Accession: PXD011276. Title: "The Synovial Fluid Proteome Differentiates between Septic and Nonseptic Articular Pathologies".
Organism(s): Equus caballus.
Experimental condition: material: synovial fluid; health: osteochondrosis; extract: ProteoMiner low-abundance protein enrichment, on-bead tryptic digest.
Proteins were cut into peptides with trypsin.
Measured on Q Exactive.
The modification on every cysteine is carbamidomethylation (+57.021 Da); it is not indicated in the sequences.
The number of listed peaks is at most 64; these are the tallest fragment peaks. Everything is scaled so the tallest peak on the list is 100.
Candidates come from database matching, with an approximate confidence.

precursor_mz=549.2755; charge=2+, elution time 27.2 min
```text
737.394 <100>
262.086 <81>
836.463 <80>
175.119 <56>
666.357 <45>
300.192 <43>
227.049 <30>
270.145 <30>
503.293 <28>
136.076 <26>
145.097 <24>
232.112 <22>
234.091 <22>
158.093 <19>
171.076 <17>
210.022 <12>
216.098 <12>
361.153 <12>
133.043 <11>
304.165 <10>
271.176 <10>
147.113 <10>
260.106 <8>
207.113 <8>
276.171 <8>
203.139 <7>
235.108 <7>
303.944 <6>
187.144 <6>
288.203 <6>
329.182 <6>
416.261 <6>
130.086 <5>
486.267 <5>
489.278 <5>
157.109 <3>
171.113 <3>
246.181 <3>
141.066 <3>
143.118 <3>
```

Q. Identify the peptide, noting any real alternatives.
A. TCVAYSQLR 99%

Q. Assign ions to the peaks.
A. 133.043 = C(cam) immonium | 136.076 = Y immonium | 143.118 = internal-VA-CO | 157.109 = y1-H2O | 158.093 = y1-NH3 | 171.113 = internal-VA | 175.119 = y1 | 207.113 = internal-AY-CO | 216.098 = internal-SQ | 232.112 = internal-CV-CO | 234.091 = a2 | 235.108 = internal-AY | 260.106 = internal-CV | 262.086 = b2 | 271.176 = y2-NH3 | 288.203 = y2 | 329.182 = internal-SQL | 361.153 = b3 | 416.261 = y3 | 486.267 = y4-NH3 | 503.293 = y4 | 666.357 = y5 | 737.394 = y6 | 836.463 = y7

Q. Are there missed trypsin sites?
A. No, none.

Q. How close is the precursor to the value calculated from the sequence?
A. Error +2.7 ppm vs. calculated m/z 549.2740.

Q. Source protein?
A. Fibronectin (FN1, Q28377), residues 507 to 515.